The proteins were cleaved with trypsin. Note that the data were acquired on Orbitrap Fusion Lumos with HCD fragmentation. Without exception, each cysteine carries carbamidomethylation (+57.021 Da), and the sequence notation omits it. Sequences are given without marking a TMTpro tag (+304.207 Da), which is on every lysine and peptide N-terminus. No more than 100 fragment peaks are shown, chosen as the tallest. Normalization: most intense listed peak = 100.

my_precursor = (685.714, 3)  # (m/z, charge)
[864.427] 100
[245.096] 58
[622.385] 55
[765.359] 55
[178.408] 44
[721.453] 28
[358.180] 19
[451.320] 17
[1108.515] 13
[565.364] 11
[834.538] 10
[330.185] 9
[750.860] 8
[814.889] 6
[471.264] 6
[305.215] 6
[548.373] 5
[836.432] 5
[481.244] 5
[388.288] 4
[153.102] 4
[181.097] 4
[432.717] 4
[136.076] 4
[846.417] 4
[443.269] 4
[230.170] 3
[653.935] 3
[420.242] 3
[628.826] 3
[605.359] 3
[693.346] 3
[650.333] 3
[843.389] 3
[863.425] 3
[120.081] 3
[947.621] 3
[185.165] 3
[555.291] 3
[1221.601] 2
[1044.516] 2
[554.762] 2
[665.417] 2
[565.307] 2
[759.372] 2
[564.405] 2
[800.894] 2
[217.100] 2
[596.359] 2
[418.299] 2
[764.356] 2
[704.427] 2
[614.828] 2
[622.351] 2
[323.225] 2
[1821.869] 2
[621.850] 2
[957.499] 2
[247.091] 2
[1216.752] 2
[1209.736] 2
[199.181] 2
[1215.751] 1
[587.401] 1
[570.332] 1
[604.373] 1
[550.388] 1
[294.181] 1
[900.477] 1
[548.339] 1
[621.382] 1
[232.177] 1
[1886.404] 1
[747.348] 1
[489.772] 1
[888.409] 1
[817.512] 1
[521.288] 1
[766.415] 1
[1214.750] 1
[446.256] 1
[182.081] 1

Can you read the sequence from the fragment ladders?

With m/z 685.714 and charge 3+, the precursor has a neutral mass of 2054.120 Da.

y ions in order from the C-terminus, measured from water plus a proton (19.018):
y1 451.320: +432.302 = K(+304.21)
y2 565.364: +114.044 = N
y3 622.385: +57.021 = G
y4 721.453: +99.068 = V
y5 834.538: +113.085 = L/I
y6 947.621: +113.083 = L/I
Delta mass, final y ion to intact peptide (MH+): 1107.51 = a gap that this step does not resolve

b ladder as read from the N-terminus, with a proton (1.007) as the base:
b1 420.242: +419.235 = D with the terminal +304.21
b2 521.288: +101.046 = T
b3 650.333: +129.045 = E
b4 765.359: +115.026 = D
b5 864.427: +99.068 = V
b7 1108.515: +244.088 = possibly D + E, or M(+15.99) + P (order not shown)
b8 1221.601: +113.086 = L/I

Putting the steps together: DTEDV<gap 244.088>LLVGNK. This is not a full sequence. L stands for leucine or isoleucine, which have the same mass.

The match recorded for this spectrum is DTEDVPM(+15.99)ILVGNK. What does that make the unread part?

244.088: PM(+15.99), 244.088 by calculation
The whole peptide comes to 2054.121 Da, against 2054.120 measured.

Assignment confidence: confident
What each peak is: 864.427 [b5], 245.096 [int. PM(+15.99)], 622.385 [y3], 765.359 [b4], 721.453 [y4], 358.180 [int. PM(+15.99)I], 451.320 [y1], 1108.515 [b7], 565.364 [y2], 834.538 [y5], 471.264 [int. PM(+15.99)IL], 305.215 [tag ion], 836.432 [a5], 846.417 [b5-H2O], 420.242 [b1], 605.359 [y3-NH3], 650.333 [b3], 947.621 [y6], 1221.601 [b8], 1044.516 [b7-CH4SO], 217.100 [int. PM(+15.99)-CO], 596.359 [y8(2+)], 704.427 [y4-NH3], 570.332 [int. PM(+15.99)ILV], 604.373 [y3-H2O], 548.339 [y2-NH3], 747.348 [b4-H2O], 817.512 [y5-NH3], 521.288 [b2]